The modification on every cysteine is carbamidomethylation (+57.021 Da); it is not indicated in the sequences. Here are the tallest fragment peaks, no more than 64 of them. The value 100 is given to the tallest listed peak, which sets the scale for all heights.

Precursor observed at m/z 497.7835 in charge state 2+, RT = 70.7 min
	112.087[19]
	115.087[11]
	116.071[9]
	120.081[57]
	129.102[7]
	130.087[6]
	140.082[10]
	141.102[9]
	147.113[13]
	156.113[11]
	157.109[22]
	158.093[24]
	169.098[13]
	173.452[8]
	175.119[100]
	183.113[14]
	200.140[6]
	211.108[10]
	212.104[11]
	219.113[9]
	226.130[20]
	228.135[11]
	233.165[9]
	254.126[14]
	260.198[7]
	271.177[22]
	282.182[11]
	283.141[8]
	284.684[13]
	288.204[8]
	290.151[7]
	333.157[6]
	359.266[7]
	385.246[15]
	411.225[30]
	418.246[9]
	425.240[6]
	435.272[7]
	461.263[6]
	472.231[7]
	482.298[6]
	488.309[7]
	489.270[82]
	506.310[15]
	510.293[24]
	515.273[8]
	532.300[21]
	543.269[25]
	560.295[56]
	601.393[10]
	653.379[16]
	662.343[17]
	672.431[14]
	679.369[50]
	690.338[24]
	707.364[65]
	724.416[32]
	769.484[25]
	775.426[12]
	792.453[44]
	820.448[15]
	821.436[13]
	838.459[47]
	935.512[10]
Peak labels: 175.119 = y1, 288.204 = y2, 435.272 = y3, 506.310 = y4, 653.379 = y5, 724.416 = y6, 838.459 = y7, 560.295 = b5, 707.364 = b6, 820.448 = b7, 157.109 = y1-H2O, 158.093 = y1-NH3, 271.177 = y2-NH3, 418.246 = y3-NH3, 821.436 = y7-NH3, 254.126 = b2-NH3, 472.231 = b4-NH3, 543.269 = b5-NH3, 690.338 = b6-NH3, 532.300 = a5, 679.369 = a6, 792.453 = a7, 489.270 = prec-NH3++, 219.113 = int(AF), 290.151 = int(AFA), 333.157 = int(NAF), 112.087 = R-NH3 immonium, 120.081 = F immonium
Proposed sequence: RNAFAFLR [confident]
Mods: none
Molecular formula: C46H71N15O10
Monoisotopic mass: 993.5508 Da
Precursor mass error: +1.6 ppm
Matched intensity: 66%
Bond coverage: 7 of 7
Taxon: Fusobacterium nucleatum
Observed mass: 993.552 Da

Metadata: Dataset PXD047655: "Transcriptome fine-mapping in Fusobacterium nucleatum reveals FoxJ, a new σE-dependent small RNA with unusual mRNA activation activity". The biological material was derived from Fusobacterium nucleatum subsp. nucleatum ATCC 23726. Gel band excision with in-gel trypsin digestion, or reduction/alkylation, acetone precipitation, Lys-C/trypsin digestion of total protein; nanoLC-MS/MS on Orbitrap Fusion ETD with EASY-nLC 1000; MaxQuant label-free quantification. Conditions of this sample: strain: ATCC 23726; material: cells; genome: NZ_CP028109.1. For digestion, trypsin was used. Note that the data were acquired on Orbitrap Fusion with HCD fragmentation.